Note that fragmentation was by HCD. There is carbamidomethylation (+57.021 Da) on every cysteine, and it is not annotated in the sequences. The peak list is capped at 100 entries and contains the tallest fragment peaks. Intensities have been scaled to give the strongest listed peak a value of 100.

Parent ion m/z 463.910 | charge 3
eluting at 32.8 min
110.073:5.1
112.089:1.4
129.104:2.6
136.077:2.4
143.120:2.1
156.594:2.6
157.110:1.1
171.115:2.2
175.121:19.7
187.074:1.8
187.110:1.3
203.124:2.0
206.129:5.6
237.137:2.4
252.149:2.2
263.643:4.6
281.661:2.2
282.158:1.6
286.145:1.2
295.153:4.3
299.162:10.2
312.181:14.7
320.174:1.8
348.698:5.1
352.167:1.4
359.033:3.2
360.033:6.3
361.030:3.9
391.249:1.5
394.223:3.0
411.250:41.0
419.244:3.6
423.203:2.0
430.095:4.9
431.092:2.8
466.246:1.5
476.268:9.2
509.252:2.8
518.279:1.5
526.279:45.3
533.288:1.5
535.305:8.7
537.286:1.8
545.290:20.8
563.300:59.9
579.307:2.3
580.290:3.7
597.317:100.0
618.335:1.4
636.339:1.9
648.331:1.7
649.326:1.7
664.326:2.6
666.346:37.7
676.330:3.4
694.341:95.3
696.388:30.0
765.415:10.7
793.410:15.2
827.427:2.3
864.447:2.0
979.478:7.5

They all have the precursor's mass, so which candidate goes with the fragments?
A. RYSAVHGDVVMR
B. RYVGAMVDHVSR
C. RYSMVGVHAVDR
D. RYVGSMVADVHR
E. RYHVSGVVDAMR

Option D. Count of matched b and y ions: 2 for A, 4 for B, 8 for C, 20 for D and 2 for E.

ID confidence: 0.99
Ions assigned: 110.073 imm. H, 112.089 imm. R-NH3, 136.077 imm. Y, 143.120 internal VA-CO, 156.594 y2^2+, 157.110 y1-H2O, 171.115 internal VA, 175.121 y1, 187.074 internal AD, 206.129 y3^2+, 237.137 internal VH, 263.643 y4^2+, 286.145 internal VAD, 295.153 y2-NH3, 299.162 y5^2+, 312.181 y2, 320.174 b2, 348.698 y6^2+, 352.167 internal DVH, 391.249 a3, 394.223 y3-NH3, 411.250 y3, 419.244 b3, 423.203 internal ADVH, 476.268 b4, 509.252 y4-NH3, 526.279 y4, 535.305 a5, 545.290 b5-H2O, 563.300 b5, 579.307 y5-H2O, 580.290 y5-NH3, 597.317 y5, 666.346 a6, 676.330 b6-H2O, 694.341 b6, 696.388 y6, 765.415 a7, 793.410 b7, 827.427 y7, 864.447 b8, 979.478 b9